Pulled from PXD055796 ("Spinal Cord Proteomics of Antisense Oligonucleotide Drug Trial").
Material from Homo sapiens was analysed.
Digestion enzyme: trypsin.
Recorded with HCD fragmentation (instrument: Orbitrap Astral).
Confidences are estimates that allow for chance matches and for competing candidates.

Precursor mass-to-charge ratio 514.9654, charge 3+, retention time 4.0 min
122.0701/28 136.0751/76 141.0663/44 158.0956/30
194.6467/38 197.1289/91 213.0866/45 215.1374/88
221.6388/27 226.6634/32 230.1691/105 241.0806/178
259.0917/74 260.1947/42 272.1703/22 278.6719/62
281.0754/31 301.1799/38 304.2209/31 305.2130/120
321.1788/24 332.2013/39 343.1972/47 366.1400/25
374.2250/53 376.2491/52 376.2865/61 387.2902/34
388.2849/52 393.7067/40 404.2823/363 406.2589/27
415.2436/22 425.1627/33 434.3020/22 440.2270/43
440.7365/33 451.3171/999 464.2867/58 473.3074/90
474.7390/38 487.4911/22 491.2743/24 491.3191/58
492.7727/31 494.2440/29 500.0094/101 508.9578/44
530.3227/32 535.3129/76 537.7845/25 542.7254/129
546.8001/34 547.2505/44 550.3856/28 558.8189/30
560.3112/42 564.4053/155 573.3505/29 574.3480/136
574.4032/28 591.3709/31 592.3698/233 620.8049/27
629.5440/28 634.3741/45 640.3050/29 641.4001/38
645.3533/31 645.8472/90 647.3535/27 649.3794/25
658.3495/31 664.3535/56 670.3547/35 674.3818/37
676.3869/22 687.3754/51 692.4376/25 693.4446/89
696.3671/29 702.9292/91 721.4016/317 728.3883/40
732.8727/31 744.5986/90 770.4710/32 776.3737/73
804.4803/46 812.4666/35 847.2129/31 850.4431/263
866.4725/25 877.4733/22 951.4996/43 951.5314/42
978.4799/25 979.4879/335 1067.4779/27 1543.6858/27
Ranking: {"(tmtpro)-VSTEEELK(tmtpro)": "secure, 99%"}
PTMs: a TMTpro tag on the N-terminus and a TMTpro tag on K8; Theoretical neutral mass: 1541.8798 Da; Explained intensity: 52%; Backbone bonds with an ion: 7 of 7; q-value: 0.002; Taxon: Homo sapiens; Neutral mass: 1541.874 Da
Fragment annotation: {"241.0806": "int EE-H2O", "259.0917": "int EE", "305.2130": "cleaved tag", "376.2865": "a1", "404.2823": "b1", "434.3020": "y1-NH3", "451.3171": "y1", "473.3074": "b2-H2O", "491.3191": "b2", "508.9578": "prec-H2O+++", "564.4053": "y2", "574.3480": "b3-H2O", "592.3698": "b3", "693.4446": "y3", "721.4016": "b4", "804.4803": "y4-H2O", "850.4431": "b5", "951.4996": "a6", "951.5314": "y5", "979.4879": "b6"}